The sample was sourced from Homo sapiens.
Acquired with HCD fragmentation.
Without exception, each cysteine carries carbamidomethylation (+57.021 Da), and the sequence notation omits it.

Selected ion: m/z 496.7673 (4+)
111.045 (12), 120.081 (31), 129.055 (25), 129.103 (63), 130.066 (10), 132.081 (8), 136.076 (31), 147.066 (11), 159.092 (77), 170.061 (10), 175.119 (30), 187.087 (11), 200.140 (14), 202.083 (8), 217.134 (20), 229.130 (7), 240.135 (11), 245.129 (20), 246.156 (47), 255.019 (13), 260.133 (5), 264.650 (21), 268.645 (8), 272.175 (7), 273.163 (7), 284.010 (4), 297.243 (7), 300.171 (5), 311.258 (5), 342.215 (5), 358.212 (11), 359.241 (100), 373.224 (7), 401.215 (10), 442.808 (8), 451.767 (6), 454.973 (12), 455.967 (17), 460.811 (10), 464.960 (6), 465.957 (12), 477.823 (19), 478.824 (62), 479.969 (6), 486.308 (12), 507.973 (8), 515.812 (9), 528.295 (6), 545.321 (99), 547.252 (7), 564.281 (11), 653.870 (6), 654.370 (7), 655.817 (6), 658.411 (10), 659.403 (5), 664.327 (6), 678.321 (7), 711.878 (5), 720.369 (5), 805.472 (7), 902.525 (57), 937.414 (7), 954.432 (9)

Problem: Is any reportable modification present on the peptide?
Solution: No, none to report.

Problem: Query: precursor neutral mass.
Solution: The neutral mass is 1983.040 Da, from (m/z − 1.00728) × 4.

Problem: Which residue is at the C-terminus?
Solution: It is arginine (R).

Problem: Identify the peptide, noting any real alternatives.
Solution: AKSNYNFEKPFLWLAR
Conf.: 99%
Also possible: none found

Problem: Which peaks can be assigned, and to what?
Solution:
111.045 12 unknown
120.081 31 Imm-F
129.055 25 unknown
129.103 63 unknown
130.066 10 unknown
132.081 8 unknown
136.076 31 Imm-Y
147.066 11 unknown
159.092 77 Imm-W
170.061 10 unknown
175.119 30 y1
187.087 11 unknown
200.140 14 b2
202.083 8 SN internal
217.134 20 PF-CO internal
229.130 7 y2-NH3
240.135 11 unknown
245.129 20 PF internal
246.156 47 y2
255.019 13 unknown
260.133 5 unknown
264.650 21 y4-NH3^2
268.645 8 unknown
272.175 7 LW-CO internal
273.163 7 y4^2
284.010 4 unknown
297.243 7 unknown
300.171 5 LW internal
311.258 5 unknown
342.215 5 y3-NH3
358.212 11 PFL internal
359.241 100 y3
373.224 7 KPF internal
401.215 10 b4
442.808 8 unknown
451.767 6 y7^2
454.973 12 unknown
455.967 17 unknown
460.811 10 unknown
464.960 6 unknown
465.957 12 unknown
477.823 19 unknown
478.824 62 unknown
479.969 6 unknown
486.308 12 KPFL internal
507.973 8 unknown
515.812 9 y8^2
528.295 6 y4-NH3
545.321 99 y4
547.252 7 b5-NH3
564.281 11 b5
653.870 6 y10^2
654.370 7 y10^2 iso1
655.817 6 unknown
658.411 10 y5
659.403 5 unknown
664.327 6 unknown
678.321 7 b6
711.878 5 unknown
720.369 5 b12^2
805.472 7 y6
902.525 57 y7
937.414 7 b8-NH3
954.432 9 b8

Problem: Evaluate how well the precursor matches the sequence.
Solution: The theoretical value, m/z 496.7664, yields a relative error of +1.7 ppm.

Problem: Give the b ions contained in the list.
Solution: b2, b4, b5, b6, b8 and b12.

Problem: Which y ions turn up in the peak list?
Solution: y1, y2, y3, y4, y5, y6, y7, y8 and y10.

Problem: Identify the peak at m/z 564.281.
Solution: mz=564.281; ion=b5; description=the first 5 residues (AKSNY), charge 1+